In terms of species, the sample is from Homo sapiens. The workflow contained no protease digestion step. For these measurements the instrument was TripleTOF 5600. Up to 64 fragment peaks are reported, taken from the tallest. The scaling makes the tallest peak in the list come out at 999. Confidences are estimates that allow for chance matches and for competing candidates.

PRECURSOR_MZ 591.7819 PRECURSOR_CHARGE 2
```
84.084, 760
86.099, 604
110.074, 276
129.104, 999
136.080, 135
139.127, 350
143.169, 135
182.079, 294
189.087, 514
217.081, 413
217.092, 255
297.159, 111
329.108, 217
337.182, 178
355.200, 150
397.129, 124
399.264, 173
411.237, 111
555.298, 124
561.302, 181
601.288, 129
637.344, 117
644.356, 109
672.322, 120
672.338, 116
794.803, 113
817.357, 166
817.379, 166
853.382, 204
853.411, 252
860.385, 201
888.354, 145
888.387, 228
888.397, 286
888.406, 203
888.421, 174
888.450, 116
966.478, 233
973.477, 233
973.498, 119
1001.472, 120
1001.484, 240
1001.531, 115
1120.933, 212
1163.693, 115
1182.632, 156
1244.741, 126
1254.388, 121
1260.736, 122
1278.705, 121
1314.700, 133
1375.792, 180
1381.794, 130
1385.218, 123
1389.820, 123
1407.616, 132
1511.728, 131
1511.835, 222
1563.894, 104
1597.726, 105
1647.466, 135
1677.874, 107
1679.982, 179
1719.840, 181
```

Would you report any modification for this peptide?
Negative.

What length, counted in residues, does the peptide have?
Number of residues: 10.

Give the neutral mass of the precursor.
It comes to 1181.549 Da, via (m/z − 1.00728) × 2.

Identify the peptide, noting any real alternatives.
SELSERDAIY
Confidence: very high, 99%

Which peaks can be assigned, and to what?
182.08 (y1+ +Y), 853.41 (y7+), 966.48 (y8+ +L), 217.08 (b2+ +SE), 817.38 (b7+), 888.41 (b8+ +A), 1001.48 (b9+ +I), 189.09 (a2+), 86.10 (imm L/I)

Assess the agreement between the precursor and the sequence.
Theoretical m/z = 591.7855, thus error = -6.1 ppm.

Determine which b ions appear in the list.
b2, b7, b8 and b9.